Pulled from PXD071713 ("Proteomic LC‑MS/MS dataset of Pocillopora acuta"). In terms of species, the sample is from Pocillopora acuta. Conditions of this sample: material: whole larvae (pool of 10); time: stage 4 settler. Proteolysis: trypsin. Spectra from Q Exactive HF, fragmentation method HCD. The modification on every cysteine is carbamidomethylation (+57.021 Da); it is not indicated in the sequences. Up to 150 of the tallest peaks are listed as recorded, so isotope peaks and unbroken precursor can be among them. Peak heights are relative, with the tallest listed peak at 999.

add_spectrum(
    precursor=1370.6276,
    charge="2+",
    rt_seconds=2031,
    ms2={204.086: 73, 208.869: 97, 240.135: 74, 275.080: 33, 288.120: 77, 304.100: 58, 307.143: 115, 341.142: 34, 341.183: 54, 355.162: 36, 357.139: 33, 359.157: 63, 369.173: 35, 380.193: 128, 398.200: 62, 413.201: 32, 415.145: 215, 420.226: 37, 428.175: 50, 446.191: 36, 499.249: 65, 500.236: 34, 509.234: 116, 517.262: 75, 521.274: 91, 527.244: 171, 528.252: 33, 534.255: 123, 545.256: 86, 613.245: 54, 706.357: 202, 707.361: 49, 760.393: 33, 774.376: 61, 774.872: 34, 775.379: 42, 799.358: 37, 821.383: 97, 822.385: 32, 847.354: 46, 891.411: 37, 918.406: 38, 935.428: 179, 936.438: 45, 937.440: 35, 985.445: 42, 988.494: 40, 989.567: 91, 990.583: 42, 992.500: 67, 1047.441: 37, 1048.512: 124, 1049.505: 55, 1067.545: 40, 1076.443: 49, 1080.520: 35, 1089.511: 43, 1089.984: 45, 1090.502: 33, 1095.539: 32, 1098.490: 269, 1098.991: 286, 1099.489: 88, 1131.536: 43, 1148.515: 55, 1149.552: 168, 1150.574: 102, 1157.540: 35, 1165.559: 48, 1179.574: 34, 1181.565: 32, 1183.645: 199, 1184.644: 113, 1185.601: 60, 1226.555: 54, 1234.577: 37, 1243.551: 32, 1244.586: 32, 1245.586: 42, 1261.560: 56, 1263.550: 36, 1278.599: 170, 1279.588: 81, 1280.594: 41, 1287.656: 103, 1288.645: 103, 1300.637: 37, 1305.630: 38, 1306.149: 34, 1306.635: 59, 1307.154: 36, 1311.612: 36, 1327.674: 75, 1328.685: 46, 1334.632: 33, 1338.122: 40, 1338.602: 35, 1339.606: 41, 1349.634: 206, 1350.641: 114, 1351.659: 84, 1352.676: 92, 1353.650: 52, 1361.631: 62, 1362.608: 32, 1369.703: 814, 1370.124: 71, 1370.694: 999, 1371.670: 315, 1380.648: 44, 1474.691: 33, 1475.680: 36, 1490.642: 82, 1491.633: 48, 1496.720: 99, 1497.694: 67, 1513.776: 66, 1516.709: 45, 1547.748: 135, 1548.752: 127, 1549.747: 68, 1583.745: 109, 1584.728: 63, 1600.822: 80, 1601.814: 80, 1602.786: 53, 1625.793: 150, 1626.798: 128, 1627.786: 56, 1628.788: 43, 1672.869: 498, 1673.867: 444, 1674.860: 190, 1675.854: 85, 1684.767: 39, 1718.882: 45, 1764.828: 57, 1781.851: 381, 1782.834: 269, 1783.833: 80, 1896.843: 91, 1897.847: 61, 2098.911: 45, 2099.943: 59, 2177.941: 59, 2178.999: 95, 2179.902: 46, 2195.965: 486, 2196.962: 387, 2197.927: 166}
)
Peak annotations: 288.12 -> internal TGE | 307.14 -> y(2) | 341.14 -> b(4)-H2O | 359.16 -> b(4) | 413.20 -> internal ESVP | 415.15 -> internal PSDD | 420.23 -> y(3) | 428.18 -> b(5)-H2O | 446.19 -> b(5) | 517.26 -> a(6) | 521.27 -> y(4) | 527.24 -> b(6)-H2O | 528.25 -> b(6)-H2O isotope | 545.26 -> b(6) | 613.25 -> internal PSDDPT | 706.36 -> y(6) | 707.36 -> y(6) isotope | 821.38 -> y(7) | 822.39 -> y(7) isotope | 891.41 -> y(16)^2 | 918.41 -> y(8)-NH3 | 935.43 -> y(8) | 936.44 -> y(8) isotope | 937.44 -> y(8) 2nd isotope | 1048.51 -> y(9) | 1089.98 -> y(20)-NH3^2 | 1098.49 -> y(20)^2 | 1098.99 -> y(20)^2 isotope | 1099.49 -> y(20)^2 2nd isotope | 1131.54 -> y(10)-H2O | 1149.55 -> y(10) | 1261.56 -> y(11)-NH3 | 1278.60 -> y(11) | 1349.63 -> y(12) | 1350.64 -> y(12) isotope | 1361.63 -> precursor-H2O^2 | 1496.72 -> y(13) | 1583.75 -> y(14) | 1684.77 -> y(15) | 1764.83 -> y(16)-NH3 | 1781.85 -> y(16) | 1896.84 -> y(17) | 1897.85 -> y(17) isotope | 2098.91 -> y(19) | 2177.94 -> y(20)-H2O | 2195.97 -> y(20) | 2196.96 -> y(20) isotope
Candidates:
- ATGESVPSDDPTSFAETLNDGQTLCK (prob. 0.90)
PTMs: only the fixed ones
Chemical formula: C113H178N30O47S
Calculated mass: 2739.2181 Da
Intensity explained: 36%
Backbone bonds with an ion: 19 of 25
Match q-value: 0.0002
Protein: Calponin-homology (CH) domain-containing protein (pdam_00001597, A0A3M6U5D2)
Protein positions: 36-61
Neutral mass: 2739.241 Da